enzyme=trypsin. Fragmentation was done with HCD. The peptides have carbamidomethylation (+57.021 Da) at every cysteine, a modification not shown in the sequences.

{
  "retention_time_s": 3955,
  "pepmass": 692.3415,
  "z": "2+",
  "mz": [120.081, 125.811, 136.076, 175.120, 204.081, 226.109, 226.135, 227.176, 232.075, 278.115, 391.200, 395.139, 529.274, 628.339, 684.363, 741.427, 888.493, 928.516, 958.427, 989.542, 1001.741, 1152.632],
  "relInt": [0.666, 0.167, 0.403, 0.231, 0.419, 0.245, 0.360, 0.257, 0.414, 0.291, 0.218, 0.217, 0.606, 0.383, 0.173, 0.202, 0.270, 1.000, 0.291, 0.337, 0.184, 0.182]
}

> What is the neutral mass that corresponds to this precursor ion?
1382.668 Da, from (m/z − 1.00728) × 2.

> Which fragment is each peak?
175.120 = y1, 529.274 = y4, 628.339 = y5, 741.427 = y6, 888.493 = y7, 989.542 = y8, 232.075 = b2, 395.139 = b3, 204.081 = a2, 120.081 = immonium F, 136.076 = immonium Y

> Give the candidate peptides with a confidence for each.
1. CAYTFLVPEQR - 0.99

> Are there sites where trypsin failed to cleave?
None were missed.

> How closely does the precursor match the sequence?
Calculation gives m/z 692.3399, hence an error of +2.3 ppm.

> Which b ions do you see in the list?
b2 and b3.